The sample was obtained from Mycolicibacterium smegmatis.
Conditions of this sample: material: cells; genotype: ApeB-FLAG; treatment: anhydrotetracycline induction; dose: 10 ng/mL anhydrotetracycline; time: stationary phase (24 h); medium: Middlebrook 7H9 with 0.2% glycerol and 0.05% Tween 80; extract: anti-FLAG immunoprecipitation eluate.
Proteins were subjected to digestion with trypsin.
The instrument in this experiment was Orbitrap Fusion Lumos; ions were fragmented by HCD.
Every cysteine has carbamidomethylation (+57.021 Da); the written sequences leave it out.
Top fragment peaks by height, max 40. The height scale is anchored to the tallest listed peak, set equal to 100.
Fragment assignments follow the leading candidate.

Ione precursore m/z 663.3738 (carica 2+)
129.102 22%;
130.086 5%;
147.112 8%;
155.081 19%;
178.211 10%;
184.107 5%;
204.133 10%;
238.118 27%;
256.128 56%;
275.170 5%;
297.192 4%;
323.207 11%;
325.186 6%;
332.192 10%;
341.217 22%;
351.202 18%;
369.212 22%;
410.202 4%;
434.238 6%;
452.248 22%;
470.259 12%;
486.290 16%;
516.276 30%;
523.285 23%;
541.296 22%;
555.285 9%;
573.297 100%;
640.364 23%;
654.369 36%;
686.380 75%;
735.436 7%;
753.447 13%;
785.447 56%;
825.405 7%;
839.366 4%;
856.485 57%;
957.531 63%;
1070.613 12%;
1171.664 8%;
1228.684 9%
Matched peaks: 147.112: y1; 204.133: y2; 275.170: y3; 332.192: y4; 516.276: y6; 573.297: y7; 686.380: y8; 785.447: y9; 856.485: y10; 957.531: y11; 1070.613: y12; 1171.664: y13; 1228.684: y14; 155.081: b2; 256.128: b3; 369.212: b4; 470.259: b5; 541.296: b6; 640.364: b7; 753.447: b8; 129.102: y1-H2O; 130.086: y1-NH3; 555.285: y7-H2O; 238.118: b3-H2O; 351.202: b4-H2O; 452.248: b5-H2O; 523.285: b6-H2O; 735.436: b8-H2O; 341.217: a4; 654.369: parent-H2O^2
Shortlist:
1. PGTLTAVIGPSGAGK (0.99)
Mods: none
Chemical formula: C58H100N16O19
Monoisotopic mass: 1324.7351 Da
Precursor mass error: -1.5 ppm
Cleavages seen: 13 of 14
Measured neutral mass: 1324.733 Da
Order not shown by the fragments: P10-S11